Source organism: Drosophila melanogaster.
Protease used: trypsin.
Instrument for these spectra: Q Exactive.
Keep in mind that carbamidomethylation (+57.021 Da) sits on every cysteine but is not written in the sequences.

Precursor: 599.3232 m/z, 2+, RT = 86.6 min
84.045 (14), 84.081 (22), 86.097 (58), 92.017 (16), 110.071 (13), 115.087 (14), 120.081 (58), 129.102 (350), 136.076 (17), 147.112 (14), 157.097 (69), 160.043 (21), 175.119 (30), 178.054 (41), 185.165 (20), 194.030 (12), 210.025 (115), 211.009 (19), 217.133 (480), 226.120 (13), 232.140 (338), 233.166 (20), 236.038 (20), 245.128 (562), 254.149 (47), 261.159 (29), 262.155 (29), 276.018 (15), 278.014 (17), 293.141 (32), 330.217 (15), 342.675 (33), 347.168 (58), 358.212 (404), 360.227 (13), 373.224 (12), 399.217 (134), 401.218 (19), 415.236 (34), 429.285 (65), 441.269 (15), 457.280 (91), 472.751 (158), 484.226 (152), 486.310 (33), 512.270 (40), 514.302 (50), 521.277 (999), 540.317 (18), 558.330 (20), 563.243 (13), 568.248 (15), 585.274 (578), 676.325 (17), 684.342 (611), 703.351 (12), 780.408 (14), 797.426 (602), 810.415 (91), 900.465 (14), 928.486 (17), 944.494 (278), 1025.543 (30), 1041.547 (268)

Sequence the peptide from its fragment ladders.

Taking the precursor at m/z 599.3232 with its charge of 2+, we get a neutral mass of 1196.632 Da.

y ladder as read from the C-terminus, with water plus a proton (19.018) as the base:
y1 175.119: +156.101 = R
y2 232.140: +57.021 = G
y3 347.168: +115.028 = D
y4 484.226: +137.058 = H
y5 585.274: +101.048 = T
y6 684.342: +99.068 = V
y7 797.426: +113.084 = L/I
y8 944.494: +147.068 = F
y9 1041.547: +97.053 = P
What is left from the last y ion to MH+: 156.09 = possibly R, or G + V (order not shown)

Beginning at a proton (1.007), read the b ions from the N-terminus:
b 157.097: +156.090 = possibly R, or G + V (order not shown)
b 254.149: +97.052 = P
b 401.218: +147.069 = F
b 514.302: +113.084 = L/I

These steps get as far as [gap 156.090]PFLVTHDGR, leaving the gaps open. Read L as L or I.

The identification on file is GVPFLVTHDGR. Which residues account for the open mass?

156.090: GV, 156.090 by calculation
Whole peptide: calculated 1196.630 Da, measured 1196.632.

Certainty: confident
Assignments: 86.097 (imm(L/I)), 110.071 (imm(H)), 120.081 (imm(F)), 129.102 (a2), 157.097 (b2), 175.119 (y1), 217.133 (int. PF-28), 232.140 (y2), 233.166 (int. FL-28), 245.128 (int. PF), 254.149 (b3), 261.159 (int. FL), 293.141 (y5(2+)), 342.675 (y6(2+)), 347.168 (y3), 358.212 (int. PFL), 360.227 (int. FLV), 373.224 (a4), 399.217 (y7(2+)), 401.218 (b4), 457.280 (int. VPFL), 472.751 (y8(2+)), 484.226 (y4), 486.310 (a5), 512.270 (b10(2+)), 514.302 (b5), 521.277 (y9(2+)), 558.330 (int. PFLVT), 568.248 (y5-17), 585.274 (y5), 684.342 (y6), 797.426 (y7), 944.494 (y8), 1041.547 (y9)